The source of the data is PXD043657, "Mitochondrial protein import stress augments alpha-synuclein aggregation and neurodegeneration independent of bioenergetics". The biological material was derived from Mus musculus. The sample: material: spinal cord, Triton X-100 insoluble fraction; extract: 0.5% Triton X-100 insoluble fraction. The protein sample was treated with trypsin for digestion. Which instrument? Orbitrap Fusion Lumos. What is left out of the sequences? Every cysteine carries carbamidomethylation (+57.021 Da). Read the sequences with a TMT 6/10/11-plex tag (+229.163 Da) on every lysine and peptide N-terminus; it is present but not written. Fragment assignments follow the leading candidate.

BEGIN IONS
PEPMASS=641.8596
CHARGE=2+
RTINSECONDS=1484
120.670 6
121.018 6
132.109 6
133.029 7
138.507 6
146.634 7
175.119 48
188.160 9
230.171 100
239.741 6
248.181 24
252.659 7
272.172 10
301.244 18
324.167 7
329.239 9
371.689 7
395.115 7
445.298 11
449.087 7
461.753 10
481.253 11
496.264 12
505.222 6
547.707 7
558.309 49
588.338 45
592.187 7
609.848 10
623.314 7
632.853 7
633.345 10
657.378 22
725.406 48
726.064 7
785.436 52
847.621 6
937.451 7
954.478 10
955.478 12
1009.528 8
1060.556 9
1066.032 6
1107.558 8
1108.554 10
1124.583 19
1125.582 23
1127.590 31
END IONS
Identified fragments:
- 230.171: whole tag
- 785.436: b5
- 558.309: b3
- 725.406: y6
- 175.119: y1
- 657.378: b4
- 301.244: a1
- 496.264: b7-H2O++
- 955.478: y8 isotope
- 481.253: y4-NH3
- 954.478: y8
- 461.753: b6++
- 633.345: p-NH3++
- 329.239: b1
- 1009.528: b7
- 632.853: p-H2O++
- 324.167: internal HSV
- 937.451: y8-NH3
Interpretation: VNDVQHSVR, probability 99%
Modifications: only the fixed ones
Molecular formula: C51[13C]4H92N17[15N]O17
Precursor mass error: +4.2 ppm
Share of listed intensity explained: 58%
Bonds covered: 7 of 8
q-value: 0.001
Protein match: Jouberin (Ahi1, E9QP54)